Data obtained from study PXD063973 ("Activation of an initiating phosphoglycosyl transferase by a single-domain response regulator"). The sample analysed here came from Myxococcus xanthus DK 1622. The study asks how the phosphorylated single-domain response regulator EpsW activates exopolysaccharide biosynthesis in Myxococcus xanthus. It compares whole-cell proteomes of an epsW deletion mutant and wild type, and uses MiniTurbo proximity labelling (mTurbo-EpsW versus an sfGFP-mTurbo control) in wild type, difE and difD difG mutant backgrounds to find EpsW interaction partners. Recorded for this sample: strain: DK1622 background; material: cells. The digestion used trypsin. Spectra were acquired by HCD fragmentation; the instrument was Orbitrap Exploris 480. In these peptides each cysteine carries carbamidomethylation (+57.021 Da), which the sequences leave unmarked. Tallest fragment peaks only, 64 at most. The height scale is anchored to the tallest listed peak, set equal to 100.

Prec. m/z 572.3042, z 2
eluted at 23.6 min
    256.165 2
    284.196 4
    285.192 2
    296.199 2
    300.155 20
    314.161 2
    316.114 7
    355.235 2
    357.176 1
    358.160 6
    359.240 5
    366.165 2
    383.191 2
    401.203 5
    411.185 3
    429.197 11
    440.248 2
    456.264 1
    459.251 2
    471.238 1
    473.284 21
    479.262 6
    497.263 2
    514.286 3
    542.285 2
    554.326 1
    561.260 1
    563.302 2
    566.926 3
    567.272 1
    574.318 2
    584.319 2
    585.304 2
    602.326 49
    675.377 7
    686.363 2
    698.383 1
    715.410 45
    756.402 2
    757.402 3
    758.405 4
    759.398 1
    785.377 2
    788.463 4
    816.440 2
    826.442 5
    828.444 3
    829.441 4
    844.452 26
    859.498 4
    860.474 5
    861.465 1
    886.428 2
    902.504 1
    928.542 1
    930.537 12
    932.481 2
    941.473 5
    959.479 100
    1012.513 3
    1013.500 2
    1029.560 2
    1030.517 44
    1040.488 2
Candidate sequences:
  LADELENLAR - 0.99
Precursor error: +0.6 ppm
Bond coverage: 7 of 9
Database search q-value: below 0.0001
Protein match: Uncharacterized protein (MXAN_2602, Q1D952)
Location: 93-102
Organism: Myxococcus xanthus
Order taken from the database: L8-R10
Fragment annotation:
    256.165 2 = unknown
    284.196 4 = unknown
    285.192 2 = unknown
    296.199 2 = unknown
    300.155 20 = b3
    314.161 2 = unknown
    316.114 7 = internal-ADE
    355.235 2 = unknown
    357.176 1 = internal-LEN
    358.160 6 = internal-DEL
    359.240 5 = y3
    366.165 2 = unknown
    383.191 2 = unknown
    401.203 5 = a4
    411.185 3 = b4-H2O
    429.197 11 = b4
    440.248 2 = unknown
    456.264 1 = unknown
    459.251 2 = unknown
    471.238 1 = y8-H2O²⁺
    473.284 21 = y4
    479.262 6 = unknown
    497.263 2 = unknown
    514.286 3 = a5
    542.285 2 = b5
    554.326 1 = unknown
    561.260 1 = unknown
    563.302 2 = precursor-H2O²⁺
    566.926 3 = unknown
    567.272 1 = unknown
    574.318 2 = unknown
    584.319 2 = y5-H2O
    585.304 2 = y5-NH3
    602.326 49 = y5
    675.377 7 = unknown
    686.363 2 = unknown
    698.383 1 = y6-NH3
    715.410 45 = y6
    756.402 2 = unknown
    757.402 3 = unknown
    758.405 4 = unknown
    759.398 1 = unknown
    785.377 2 = unknown
    788.463 4 = unknown
    816.440 2 = unknown
    826.442 5 = y7-H2O
    828.444 3 = unknown
    829.441 4 = unknown
    844.452 26 = y7
    859.498 4 = unknown
    860.474 5 = unknown
    861.465 1 = unknown
    886.428 2 = unknown
    902.504 1 = unknown
    928.542 1 = unknown
    930.537 12 = unknown
    932.481 2 = unknown
    941.473 5 = y8-H2O
    959.479 100 = y8
    1012.513 3 = y9-H2O
    1013.500 2 = y9-NH3
    1029.560 2 = unknown
    1030.517 44 = y9
    1040.488 2 = unknown
Apparently also in the isolation window: VIAALTSAGIAR (2+), giving b3 (284.196) | b4 (355.235) | y7 (675.377) | y8 (788.463) | y9 (859.498) | y10 (930.537)